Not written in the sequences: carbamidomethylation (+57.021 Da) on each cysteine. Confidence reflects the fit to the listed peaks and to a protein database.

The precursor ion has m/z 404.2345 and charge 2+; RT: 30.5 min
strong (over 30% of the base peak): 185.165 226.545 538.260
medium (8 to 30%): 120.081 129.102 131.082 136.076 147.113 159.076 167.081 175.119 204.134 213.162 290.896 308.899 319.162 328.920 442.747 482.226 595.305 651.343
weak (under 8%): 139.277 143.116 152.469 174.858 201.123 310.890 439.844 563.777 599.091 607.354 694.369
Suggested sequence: IVIYDGK - 99%
Mods: none | Calculated mass: 806.4538 Da | Error: +0.8 ppm | Matched intensity: 35% | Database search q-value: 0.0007 | Precursor neutral mass: 806.454 Da
Peaks accounted for:
  129.10 y1-H2O
  136.08 immonium Y
  147.11 y1
  185.17 a2
  204.13 y2
  213.16 b2
  319.16 y3
  482.23 y4
  595.31 y5
  694.37 y6

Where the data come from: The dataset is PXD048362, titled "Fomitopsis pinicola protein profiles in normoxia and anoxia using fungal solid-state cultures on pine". The sample analysed here came from Fomitopsis pinicola. Peptides were produced with trypsin as the protease. For these measurements the instrument was Orbitrap Exploris 480.